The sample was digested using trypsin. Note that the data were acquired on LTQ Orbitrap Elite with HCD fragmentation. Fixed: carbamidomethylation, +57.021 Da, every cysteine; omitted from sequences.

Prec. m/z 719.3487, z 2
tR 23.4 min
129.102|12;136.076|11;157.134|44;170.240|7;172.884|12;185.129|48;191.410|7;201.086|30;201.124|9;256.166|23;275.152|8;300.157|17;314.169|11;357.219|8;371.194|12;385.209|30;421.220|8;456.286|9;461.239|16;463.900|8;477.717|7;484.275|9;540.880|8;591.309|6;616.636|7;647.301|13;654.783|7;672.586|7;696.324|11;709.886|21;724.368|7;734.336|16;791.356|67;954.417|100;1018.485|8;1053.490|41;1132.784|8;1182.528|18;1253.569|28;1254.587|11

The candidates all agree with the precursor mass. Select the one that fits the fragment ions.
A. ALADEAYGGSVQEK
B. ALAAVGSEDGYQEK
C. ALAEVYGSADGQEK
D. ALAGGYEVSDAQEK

C = ALAEVYGSADGQEK. b and y ion matches: 7 for A, 4 for B, 13 for C and 4 for D.

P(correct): 99%
Fragment ions: 461.24: y(4); 647.30: y(6); 734.34: y(7); 791.36: y(8); 954.42: y(9); 477.72: y(9)^2; 1053.49: y(10); 1182.53: y(11); 1253.57: y(12); 185.13: b(2); 256.17: b(3); 385.21: b(4); 484.28: b(5); 129.10: y(1)-H2O; 157.13: a(2); 456.29: a(5); 201.09: int AE; 300.16: int AEV; 136.08: imm(Y)